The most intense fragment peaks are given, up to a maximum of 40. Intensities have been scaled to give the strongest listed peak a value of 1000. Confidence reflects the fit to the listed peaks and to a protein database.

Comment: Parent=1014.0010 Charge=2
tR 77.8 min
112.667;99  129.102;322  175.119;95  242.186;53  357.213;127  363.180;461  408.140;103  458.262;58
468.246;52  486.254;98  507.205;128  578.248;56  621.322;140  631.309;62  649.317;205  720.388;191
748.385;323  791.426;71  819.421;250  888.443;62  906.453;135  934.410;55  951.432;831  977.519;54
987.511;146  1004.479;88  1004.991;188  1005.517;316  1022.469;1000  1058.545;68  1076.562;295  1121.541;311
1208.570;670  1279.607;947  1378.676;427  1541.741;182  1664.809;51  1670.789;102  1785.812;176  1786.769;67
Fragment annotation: 175.119 -> y1; 363.180 -> y3; 951.432 -> y8; 1022.469 -> y9; 1121.541 -> y10; 1208.570 -> y11; 1279.607 -> y12; 1378.676 -> y13; 1541.741 -> y14; 1670.789 -> y15; 1785.812 -> y16; 242.186 -> b2; 357.213 -> b3; 486.254 -> b4; 649.317 -> b5; 748.385 -> b6; 819.421 -> b7; 906.453 -> b8; 1005.517 -> b9; 1076.562 -> b10; 1664.809 -> b15; 934.410 -> y8-NH3; 468.246 -> b4-H2O; 631.309 -> b5-H2O; 888.443 -> b8-H2O; 987.511 -> b9-H2O; 1058.545 -> b10-H2O; 458.262 -> a4; 621.322 -> a5; 720.388 -> a6; 791.426 -> a7; 1004.991 -> precursor-H2O^2+; 408.140 -> int(DEY); 507.205 -> int(DEYV)
Call: KIDEYVASVAPTFQDGMR (almost certain, 99%)
Modifications: none
Residues whose order the peaks leave open: K1-I2, P11-D15, G16-M17

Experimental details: The sample derives from Marchantia polymorpha. The sample: run type: fraction series; material: thallus with rhizoids; pooled conditions: Tak-1, Tak-2, Mpfer-1, Mpmri-1; extract: strong cation exchange fractionation; fraction: SCX fraction 8. Protease: trypsin. Note that the data were acquired on Q Exactive Plus with HCD fragmentation.